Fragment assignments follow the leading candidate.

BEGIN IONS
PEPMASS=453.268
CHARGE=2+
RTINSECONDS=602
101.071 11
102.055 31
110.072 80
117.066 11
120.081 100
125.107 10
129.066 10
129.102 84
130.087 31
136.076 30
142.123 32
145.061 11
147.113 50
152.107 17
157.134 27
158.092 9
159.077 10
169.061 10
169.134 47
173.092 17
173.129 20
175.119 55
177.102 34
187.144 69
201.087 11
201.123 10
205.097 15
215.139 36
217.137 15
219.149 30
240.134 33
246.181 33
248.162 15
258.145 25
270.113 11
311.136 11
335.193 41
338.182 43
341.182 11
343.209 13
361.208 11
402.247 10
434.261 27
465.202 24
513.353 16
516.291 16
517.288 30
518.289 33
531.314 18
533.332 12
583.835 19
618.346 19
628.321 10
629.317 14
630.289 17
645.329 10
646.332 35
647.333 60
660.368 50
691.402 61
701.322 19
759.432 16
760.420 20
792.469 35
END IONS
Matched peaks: 147.113 is y1, 248.162 is y2, 335.193 is y3, 434.261 is y4, 533.332 is y5, 691.402 is y7, 215.139 is b2, 759.432 is b8, 129.102 is y1-18, 130.087 is y1-17, 187.144 is a2, 240.134 is int. GTV-18, 258.145 is int. GTV
Best match: LTGTVVSTK
Estimated confidence: secure, 99%
Chemical formula: C39H72N10O14 | Monoisotopic mass: 904.5229 Da | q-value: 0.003 | Protein match: Small ribosomal subunit protein uS17A (RPS11A, P0CX47) | Location: 71-79 | Neutral mass: 904.521 Da | Peptide ends: one end was not made by the enzyme | Order not fixed by the main ion series: L1-T2, G3-T4

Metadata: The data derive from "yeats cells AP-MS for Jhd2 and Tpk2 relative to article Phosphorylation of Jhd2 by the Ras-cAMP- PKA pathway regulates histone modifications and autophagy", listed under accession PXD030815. The material is from Saccharomyces cerevisiae. Recorded for this sample: material: affinity-purified protein complexes from cell lysate; medium: YPD rich medium; time: grown to OD600 1.0; extract: anti-FLAG or IgG bead affinity purification, on-bead trypsin digest. The digestion used trypsin. Instrument and fragmentation method: Q Exactive HF, HCD.